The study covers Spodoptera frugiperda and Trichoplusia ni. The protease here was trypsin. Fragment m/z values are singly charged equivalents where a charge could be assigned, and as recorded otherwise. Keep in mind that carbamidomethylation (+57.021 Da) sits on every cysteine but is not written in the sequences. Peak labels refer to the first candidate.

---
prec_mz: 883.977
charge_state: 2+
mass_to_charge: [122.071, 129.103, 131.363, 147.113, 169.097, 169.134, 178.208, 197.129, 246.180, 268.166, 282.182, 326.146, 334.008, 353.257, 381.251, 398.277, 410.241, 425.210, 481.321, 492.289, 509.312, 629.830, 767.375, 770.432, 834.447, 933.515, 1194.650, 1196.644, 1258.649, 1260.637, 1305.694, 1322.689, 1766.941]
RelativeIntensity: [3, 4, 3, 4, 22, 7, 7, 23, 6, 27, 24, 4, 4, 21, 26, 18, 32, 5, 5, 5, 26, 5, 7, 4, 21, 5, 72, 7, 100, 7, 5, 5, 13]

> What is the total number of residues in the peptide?
Residues: 16.

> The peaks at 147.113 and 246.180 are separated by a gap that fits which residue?
The match is valine (V): gap 99.067, residue mass 99.068.

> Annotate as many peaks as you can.
y1-H2O 129.103, y1 147.113, internal-PA 169.097, a2 169.134, b2 197.129, y2 246.180, b3 268.166, internal-PAL 282.182, internal-PNN 326.146, a4 353.257, b4 381.251, internal-PALQ 410.241, y4 492.289, b5 509.312, y11²⁺ 629.830, b8 834.447, b9 933.515, y11-CH4SO 1194.650, y11 1258.649, prec 1766.941

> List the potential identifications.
{"VPALQPNNVENVM(ox)VVK": "99%"}